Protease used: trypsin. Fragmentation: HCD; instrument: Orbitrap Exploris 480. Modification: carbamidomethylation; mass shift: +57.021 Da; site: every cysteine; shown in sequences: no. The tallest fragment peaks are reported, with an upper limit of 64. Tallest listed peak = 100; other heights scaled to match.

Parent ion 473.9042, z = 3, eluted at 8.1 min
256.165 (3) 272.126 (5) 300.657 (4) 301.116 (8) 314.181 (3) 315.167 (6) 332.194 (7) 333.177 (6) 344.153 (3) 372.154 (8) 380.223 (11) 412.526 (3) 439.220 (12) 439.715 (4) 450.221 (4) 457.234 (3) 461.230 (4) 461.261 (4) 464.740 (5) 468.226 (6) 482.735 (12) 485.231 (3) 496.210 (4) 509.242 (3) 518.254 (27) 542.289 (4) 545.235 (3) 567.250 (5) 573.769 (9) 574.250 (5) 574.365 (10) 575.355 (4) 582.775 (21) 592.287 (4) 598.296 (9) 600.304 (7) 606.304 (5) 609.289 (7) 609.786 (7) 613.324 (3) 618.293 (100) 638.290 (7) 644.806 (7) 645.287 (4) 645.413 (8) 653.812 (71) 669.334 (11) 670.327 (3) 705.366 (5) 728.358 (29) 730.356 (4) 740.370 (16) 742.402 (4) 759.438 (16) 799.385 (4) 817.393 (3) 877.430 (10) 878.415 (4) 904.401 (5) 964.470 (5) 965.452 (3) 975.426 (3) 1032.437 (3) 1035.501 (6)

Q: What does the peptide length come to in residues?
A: Length: 14 residues.

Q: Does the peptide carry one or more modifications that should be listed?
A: None.

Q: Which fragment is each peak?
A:
- 618.29: y12++
- 653.81: y13++
- 518.25: y10++
- 582.78: y11++
- 740.37: y7
- 439.22: y8++
- 482.74: y9++
- 669.33: y6
- 877.43: y8
- 598.30: y5
- 573.77: y11-H2O++
- 332.19: y3
- 609.79: y12-NH3++
- 609.29: y12-H2O++
- 644.81: y13-H2O++
- 315.17: y3-NH3
- 468.23: parent-NH3+++
- 1035.50: y10
- 272.13: internal-AAE
- 964.47: y9
- 314.18: y3-H2O
- 256.17: b3

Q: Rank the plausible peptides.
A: LAAEASHAAHEQGK 99%

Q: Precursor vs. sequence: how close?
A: The error is +0.4 ppm relative to the theoretical m/z of 473.9040.